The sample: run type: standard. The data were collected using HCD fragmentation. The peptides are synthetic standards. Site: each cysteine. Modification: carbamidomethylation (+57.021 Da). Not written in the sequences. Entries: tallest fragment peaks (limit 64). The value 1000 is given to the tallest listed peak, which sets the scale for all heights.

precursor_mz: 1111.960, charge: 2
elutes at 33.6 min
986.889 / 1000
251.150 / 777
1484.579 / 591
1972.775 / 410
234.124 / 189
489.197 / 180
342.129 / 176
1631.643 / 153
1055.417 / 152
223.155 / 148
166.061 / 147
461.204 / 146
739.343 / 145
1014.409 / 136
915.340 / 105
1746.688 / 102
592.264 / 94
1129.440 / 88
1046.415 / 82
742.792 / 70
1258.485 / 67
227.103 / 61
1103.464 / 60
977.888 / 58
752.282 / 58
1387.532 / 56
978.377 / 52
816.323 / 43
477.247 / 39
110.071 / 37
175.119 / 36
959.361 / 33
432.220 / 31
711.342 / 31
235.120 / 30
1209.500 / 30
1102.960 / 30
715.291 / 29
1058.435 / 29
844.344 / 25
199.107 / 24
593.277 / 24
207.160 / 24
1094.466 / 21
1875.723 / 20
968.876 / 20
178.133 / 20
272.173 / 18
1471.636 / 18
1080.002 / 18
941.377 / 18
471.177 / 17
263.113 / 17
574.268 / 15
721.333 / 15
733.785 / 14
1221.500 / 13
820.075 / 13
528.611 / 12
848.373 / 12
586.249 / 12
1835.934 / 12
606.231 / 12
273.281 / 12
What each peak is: 175.119 [y1 +R]; 432.220 [y4 +GAE]; 752.282 [y6 +CC]; 915.340 [y7 +Y]; 1014.409 [y8 +V]; 1129.440 [y9 +D]; 1258.485 [y10 +E]; 1387.532 [y11 +E]; 1484.579 [y12 +P]; 742.792 [y12^2]; 1746.688 [y14 +DF]; 1875.723 [y15 +E]; 1972.775 [y16 +P]; 986.889 [y16^2]; 1055.417 [y17^2 +H]; 251.150 [b2 +LH]; 477.247 [b4 +PE]; 592.264 [b5 +D]; 739.343 [b6 +F]; 1094.466 [b9 +PEE]; 1209.500 [b10 +D]; 1471.636 [b12 +VY]; 1631.643 [b13 +C]; 816.323 [b13^2]; 733.785 [y12-18^2]; 977.888 [y16-18^2]; 978.377 [y16-17^2]; 1046.415 [y17-18^2]; 574.268 [b5-18]; 721.333 [b6-18]; 223.155 [a2]; 711.342 [a6]; 1102.960 [precursor-18^2]; 1103.464 [precursor-17^2]; 199.107 [int. PE-28]; 227.103 [int. PE]; 235.120 [int. HP]; 342.129 [int. PED]; 489.197 [int. PEDF]; 586.249 [int. PEDFP]; 715.291 [int. PEDFPE]; 110.071 [imm H]
Match: LHPEDFPEEDVYCCGAER (confidence 0.99)
Formula: C94H135N25O34S2
Calculated monoisotopic mass: 2221.9045 Da
Cleavages seen: 15 of 17
Order not shown by the fragments: G15-E17